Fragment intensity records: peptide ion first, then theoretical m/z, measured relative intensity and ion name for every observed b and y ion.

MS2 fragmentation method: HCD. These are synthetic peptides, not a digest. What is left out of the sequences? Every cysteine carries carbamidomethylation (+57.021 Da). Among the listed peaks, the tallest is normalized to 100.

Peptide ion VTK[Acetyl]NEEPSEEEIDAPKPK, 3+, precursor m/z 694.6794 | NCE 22
201.123=22 "b2"
244.166=7 "y2"
270.679=12 "y5++"
328.192=1 "y6++"
371.229=10 "b3"
384.734=5 "y7++"
449.256=2 "y8++"
469.313=10 "y4"
485.272=7 "b4"
513.777=4 "y9++"
540.350=18 "y5"
578.298=5 "y10++"
593.267=6 "b10++"
614.314=10 "b5"
655.377=21 "y6"
657.788=8 "b11++"
670.341=49 "y12++"
714.330=3 "b12++"
734.862=29 "y13++"
743.357=20 "b6"
768.461=14 "y7"
799.383=29 "y14++"
856.405=91 "y15++"
897.504=8 "y8"
927.442=7 "b8"
941.457=100 "y16++"
991.981=13 "y17++"
1026.547=5 "y9"
1056.484=2 "b9"
1185.527=2 "b10"
1314.570=7 "b11"
1339.674=5 "y12"
1542.681=3 "b13"

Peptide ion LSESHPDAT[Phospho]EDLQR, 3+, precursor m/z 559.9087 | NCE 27
175.119=4 "y1"
201.123=15 "b2"
416.262=9 "y3"
531.289=16 "y4"
554.257=6 "b5"
562.735=10 "y9++"
631.264=3 "y10++"
660.331=8 "y5"
674.780=11 "y11++"
739.301=29 "y12++"
782.817=100 "y13++"
837.374=3 "b8"
1124.462=13 "y9"

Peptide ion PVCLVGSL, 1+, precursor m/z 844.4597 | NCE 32
197.128=15 "b2"
219.134=1 "y2"
276.155=1 "y3"
357.159=100 "b3"
375.224=2 "y4"
470.243=68 "b4"
569.312=16 "b5"
626.333=5 "b6"
648.339=2 "y6"
713.365=3 "b7"

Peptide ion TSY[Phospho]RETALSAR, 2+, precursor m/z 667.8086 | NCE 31
175.119=100 "y1"
246.156=26 "y2"
333.188=81 "y3"
446.272=47 "y4"
452.254=6 "y8++"
517.309=46 "y5"
573.769=25 "y9++"
617.285=10 "y10++"
618.357=48 "y6"
717.260=27 "b5"
747.400=50 "y7"
889.345=29 "b7"
1002.429=71 "b8"
1089.461=23 "b9"
1160.498=30 "b10"

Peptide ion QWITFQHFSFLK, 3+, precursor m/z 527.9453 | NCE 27
147.113=10 "y1"
260.197=3 "y2"
315.145=4 "b2"
389.716=8 "y6++"
407.265=2 "y3"
453.745=5 "y7++"
494.297=6 "y4"
527.279=33 "y8++"
577.803=100 "y9++"
634.345=49 "y10++"
641.366=12 "y5"
718.362=3 "b11++"
727.385=5 "y11++"
778.425=18 "y6"
906.483=7 "y7"
1053.552=3 "y8"
1154.599=2 "y9"

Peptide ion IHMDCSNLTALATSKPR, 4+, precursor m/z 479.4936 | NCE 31
175.119=10 "y1"
244.153=2 "y4++"
249.112=3 "b4++"
251.150=44 "b2"
272.172=19 "y2"
294.677=14 "y5++"
329.128=4 "b5++"
330.195=35 "y6++"
372.644=2 "b6++"
382.191=17 "b3"
386.737=38 "y7++"
400.267=8 "y3"
422.256=65 "y8++"
429.665=3 "b7++"
472.780=65 "y9++"
487.299=31 "y4"
497.218=25 "b4"
511.928=2 "y14+++"
529.322=23 "y10++"
586.343=3 "y11++"
588.346=67 "y5"
657.248=28 "b5"
659.383=100 "y6"
744.280=8 "b6"
772.468=30 "y7"
843.505=18 "y8"
858.323=32 "b7"
944.552=8 "y9"

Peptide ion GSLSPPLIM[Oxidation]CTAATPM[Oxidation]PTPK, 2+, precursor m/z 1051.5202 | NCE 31
145.061=2 "b2"
147.113=2 "y1"
244.166=26 "y2"
258.145=5 "b3"
345.177=9 "b4"
442.266=10 "y4"
652.366=8 "b7"
686.354=27 "y6"
765.451=7 "b8"
787.402=8 "y7"
830.909=7 "y15++"
858.439=5 "y8"
879.435=100 "y16++"
912.486=2 "b9"
922.951=5 "y17++"
929.476=4 "y9"
1030.524=5 "y10"
1072.517=10 "b10"
1190.554=7 "y11"
1315.638=1 "b13"
1337.590=11 "y12"
1450.674=6 "y13"
1563.758=1 "y14"
1660.811=6 "y15"
1757.827=3 "b17"

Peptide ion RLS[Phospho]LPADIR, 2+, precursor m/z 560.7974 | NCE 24
175.119=3 "y1"
270.192=4 "b2"
288.203=100 "y2"
437.191=2 "b3"
550.275=4 "b4"
571.320=7 "y5"
684.404=7 "y6"
833.392=60 "b7"
851.402=3 "y7"
946.476=2 "b8"

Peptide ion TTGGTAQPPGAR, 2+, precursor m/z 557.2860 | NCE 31
203.103=19 "b2"
317.146=4 "b4"
400.230=4 "y4"
418.193=4 "b5"
497.283=100 "y5"
617.289=5 "b7"
625.342=19 "y6"
696.379=23 "y7"
797.426=8 "y8"
854.448=10 "y9"
911.469=62 "y10"

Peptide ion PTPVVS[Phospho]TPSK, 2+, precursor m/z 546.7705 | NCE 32
147.113=21 "y1"
199.108=86 "b2"
234.145=5 "y2"
331.198=19 "y3"
395.229=6 "b4"
432.245=11 "y4"
447.720=100 "y8++"
498.244=10 "y9++"
599.244=7 "y5"
698.312=8 "y6"
894.433=51 "y8"
995.481=2 "y9"

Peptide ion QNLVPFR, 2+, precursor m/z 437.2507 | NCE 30
175.119=15 "y1"
243.109=7 "b2"
322.187=3 "y2"
356.193=4 "b3"
419.240=100 "y3"
518.309=22 "y4"
631.393=22 "y5"
745.436=10 "y6"